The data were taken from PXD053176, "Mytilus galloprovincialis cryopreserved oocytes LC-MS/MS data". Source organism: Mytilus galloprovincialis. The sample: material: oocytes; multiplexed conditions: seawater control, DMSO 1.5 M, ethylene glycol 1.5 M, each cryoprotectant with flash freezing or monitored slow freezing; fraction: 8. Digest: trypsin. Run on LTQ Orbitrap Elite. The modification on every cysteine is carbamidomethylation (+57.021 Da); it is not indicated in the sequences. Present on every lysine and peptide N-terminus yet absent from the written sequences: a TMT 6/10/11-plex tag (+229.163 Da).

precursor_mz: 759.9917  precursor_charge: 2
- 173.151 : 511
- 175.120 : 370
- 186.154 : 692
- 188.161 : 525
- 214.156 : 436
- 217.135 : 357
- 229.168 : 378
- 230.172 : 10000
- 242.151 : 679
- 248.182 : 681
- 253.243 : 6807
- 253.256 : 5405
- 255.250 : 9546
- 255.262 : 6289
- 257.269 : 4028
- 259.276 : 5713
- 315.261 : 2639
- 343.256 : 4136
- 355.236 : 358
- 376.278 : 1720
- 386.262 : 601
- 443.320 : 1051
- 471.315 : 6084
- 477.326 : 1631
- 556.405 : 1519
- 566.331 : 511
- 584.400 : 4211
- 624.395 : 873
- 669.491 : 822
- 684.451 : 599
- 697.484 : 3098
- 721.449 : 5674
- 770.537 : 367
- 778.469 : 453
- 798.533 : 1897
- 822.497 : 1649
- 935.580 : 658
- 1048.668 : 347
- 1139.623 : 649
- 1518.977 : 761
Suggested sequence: LQLLTPFTK
Confidence in the match: 99%
Modifications: only the fixed ones; Calculated mass: 1517.9587 Da; Share of listed intensity explained: 52%; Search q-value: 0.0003; Protein: Aconitate hydratase, mitochondrial (MGAL_10B008954, A0A8B6CGZ3); Species: Mytilus galloprovincialis; Stretches of unproven order: none
Fragment annotation:
ion	m/z
y1	376.278
y2	477.326
y3	624.395
y4	721.449
y5	822.497
y6	935.580
y7	1048.668
b1	343.256
b2	471.315
b3	584.400
b4	697.484
b5	798.533
a1	315.261
a2	443.320
a3	556.405
a4	669.491
a5	770.537
precursor	1518.977
internal QLL	355.236
tag ion	230.172